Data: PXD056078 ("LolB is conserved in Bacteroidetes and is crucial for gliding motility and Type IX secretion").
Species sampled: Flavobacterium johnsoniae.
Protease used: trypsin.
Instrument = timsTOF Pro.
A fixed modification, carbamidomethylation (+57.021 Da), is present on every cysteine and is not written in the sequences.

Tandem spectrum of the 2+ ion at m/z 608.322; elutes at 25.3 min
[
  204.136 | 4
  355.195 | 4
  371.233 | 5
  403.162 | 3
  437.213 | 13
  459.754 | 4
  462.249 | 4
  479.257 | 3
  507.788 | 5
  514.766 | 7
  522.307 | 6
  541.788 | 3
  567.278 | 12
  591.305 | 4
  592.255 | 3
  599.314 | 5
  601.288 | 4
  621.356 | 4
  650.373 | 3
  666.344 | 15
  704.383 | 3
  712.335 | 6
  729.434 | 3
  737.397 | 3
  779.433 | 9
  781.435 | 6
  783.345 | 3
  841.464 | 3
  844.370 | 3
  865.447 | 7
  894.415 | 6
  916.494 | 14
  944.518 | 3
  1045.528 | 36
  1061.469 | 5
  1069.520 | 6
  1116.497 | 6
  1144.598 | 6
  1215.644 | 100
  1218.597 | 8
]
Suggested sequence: AVEHIVSEFGK, probability 99%
PTMs: none
Chemical formula: C55H86N14O17
Theoretical neutral mass: 1214.6295 Da
Protein's organism: Flavobacterium johnsoniae
Observed mass: 1214.629 Da
Residues the ladder does not order: S7-E8
Matched peaks:
[
  204.136 | 4 y2
  355.195 | 4 ?
  371.233 | 5 ?
  403.162 | 3 ?
  437.213 | 13 b4
  459.754 | 4 ?
  462.249 | 4 ?
  479.257 | 3 ?
  507.788 | 5 ?
  514.766 | 7 y9-NH3^2
  522.307 | 6 ?
  541.788 | 3 ?
  567.278 | 12 y5
  591.305 | 4 ?
  592.255 | 3 ?
  599.314 | 5 p-H2O^2
  601.288 | 4 ?
  621.356 | 4 ?
  650.373 | 3 ?
  666.344 | 15 y6
  704.383 | 3 ?
  712.335 | 6 ?
  729.434 | 3 ?
  737.397 | 3 ?
  779.433 | 9 y7
  781.435 | 6 ?
  783.345 | 3 ?
  841.464 | 3 ?
  844.370 | 3 ?
  865.447 | 7 b8
  894.415 | 6 ?
  916.494 | 14 y8
  944.518 | 3 ?
  1045.528 | 36 y9
  1061.469 | 5 ?
  1069.520 | 6 b10
  1116.497 | 6 ?
  1144.598 | 6 y10
  1215.644 | 100 p
  1218.597 | 8 ?
]